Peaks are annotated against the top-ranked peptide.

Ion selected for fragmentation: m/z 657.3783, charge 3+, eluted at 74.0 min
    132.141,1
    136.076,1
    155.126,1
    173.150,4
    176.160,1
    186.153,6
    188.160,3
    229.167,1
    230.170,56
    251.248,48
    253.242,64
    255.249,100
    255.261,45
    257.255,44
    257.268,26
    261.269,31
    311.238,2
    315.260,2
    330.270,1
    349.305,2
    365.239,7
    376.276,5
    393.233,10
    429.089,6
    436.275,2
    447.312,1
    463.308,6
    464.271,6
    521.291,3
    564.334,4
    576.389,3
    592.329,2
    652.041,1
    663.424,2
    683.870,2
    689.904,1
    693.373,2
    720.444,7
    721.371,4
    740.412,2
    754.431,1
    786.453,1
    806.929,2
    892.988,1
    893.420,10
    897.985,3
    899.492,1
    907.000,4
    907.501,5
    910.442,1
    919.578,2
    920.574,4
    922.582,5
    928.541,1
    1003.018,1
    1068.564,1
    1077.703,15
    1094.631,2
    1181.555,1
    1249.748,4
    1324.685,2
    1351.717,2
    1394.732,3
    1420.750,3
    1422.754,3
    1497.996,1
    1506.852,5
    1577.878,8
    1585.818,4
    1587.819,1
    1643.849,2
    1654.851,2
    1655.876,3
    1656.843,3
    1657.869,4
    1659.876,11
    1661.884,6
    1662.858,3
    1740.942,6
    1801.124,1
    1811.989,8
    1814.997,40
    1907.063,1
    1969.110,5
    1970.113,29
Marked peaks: y1 +K(tmt) 376.276 | y2 +S 463.308 | y3 +L 576.389 | y4 +S 663.424 | y5 +G 720.444 | y6 +K(tmt) 1077.703 | y8 +GD 1249.748 | y9++ +E 689.904 | y11 +GA 1506.852 | y12 +A 1577.878 | b1 +(tmt)-Y 393.233 | b2 +A 464.271 | b3 +G 521.291 | b4 +A 592.329 | b5 +E 721.371 | b7 +GD 893.420 | b10 +K(tmt)GS 1394.732 | a1 365.239 | a2 436.275 | a4 564.334 | a5 693.373 | parent 1970.113 | immonium Y 136.076 | tag ion 230.170
Ranking:
* (tmt)-YAGAEGDK(tmt)GSLSK(tmt), 90%
Chemical formula: C78[13C]12H147N18[15N]3O27 | Theoretical neutral mass: 1969.1089 Da | Bond coverage: 11 of 12 | From protein: Protein S100 (A0A3Q2DJY3) | Location: 18-30 | Species: Cyprinodon variegatus

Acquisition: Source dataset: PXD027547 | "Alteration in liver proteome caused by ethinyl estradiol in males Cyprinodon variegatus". This sample is of Cyprinodon variegatus origin. The sample: run type: fraction series; material: liver; sex: male; TMT mix: 5 ethinyl estradiol 100 ng/L pools and 5 solvent control (DMSO) pools; time: 7 days exposure. Cleaved with trypsin. Instrument = LTQ Orbitrap Elite.